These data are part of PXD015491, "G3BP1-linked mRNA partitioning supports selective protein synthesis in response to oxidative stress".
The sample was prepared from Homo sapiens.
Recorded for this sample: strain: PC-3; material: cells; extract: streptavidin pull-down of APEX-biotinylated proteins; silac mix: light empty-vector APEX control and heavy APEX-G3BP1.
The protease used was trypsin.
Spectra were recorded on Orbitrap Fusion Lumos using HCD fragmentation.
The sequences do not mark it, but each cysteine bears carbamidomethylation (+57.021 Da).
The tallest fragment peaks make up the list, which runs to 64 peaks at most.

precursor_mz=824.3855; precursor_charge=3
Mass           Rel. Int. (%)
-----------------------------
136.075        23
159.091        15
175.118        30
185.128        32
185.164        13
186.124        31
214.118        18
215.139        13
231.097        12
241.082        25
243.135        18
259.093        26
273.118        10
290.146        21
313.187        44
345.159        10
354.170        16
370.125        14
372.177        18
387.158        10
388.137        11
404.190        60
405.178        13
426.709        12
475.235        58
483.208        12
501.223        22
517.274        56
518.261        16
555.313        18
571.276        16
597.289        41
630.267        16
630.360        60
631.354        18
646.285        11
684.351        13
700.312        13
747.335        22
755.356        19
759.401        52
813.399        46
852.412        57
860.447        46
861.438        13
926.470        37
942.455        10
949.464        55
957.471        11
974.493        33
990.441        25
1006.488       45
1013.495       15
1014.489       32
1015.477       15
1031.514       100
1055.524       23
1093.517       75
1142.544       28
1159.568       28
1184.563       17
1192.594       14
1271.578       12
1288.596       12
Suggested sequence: NVMSAFGLTDDQVSGPPSAPAEDR[Label:13C(6)15N(4)]
Confidence: good
Modified residues: a heavy SILAC label on R24
Monoisotopic mass: 2470.1310 Da
Explained intensity: 29%
Backbone bonds with an ion: 10 of 23
Residues whose order the peaks leave open: N1-V2, S4-Q12, S18-A19, P20-D23
Fragment assignments: y11 at 1093.517, y9++ at 475.235, y8 at 852.412, y9 at 949.464, y10 at 1006.488, y5 at 597.289, y1 at 185.128, a2 at 186.124, y5-H2O++ at 290.146, y7 at 755.356, b2 at 214.118, y12 at 1192.594, y8++ at 426.709, y4-NH3 at 483.208, b3 at 345.159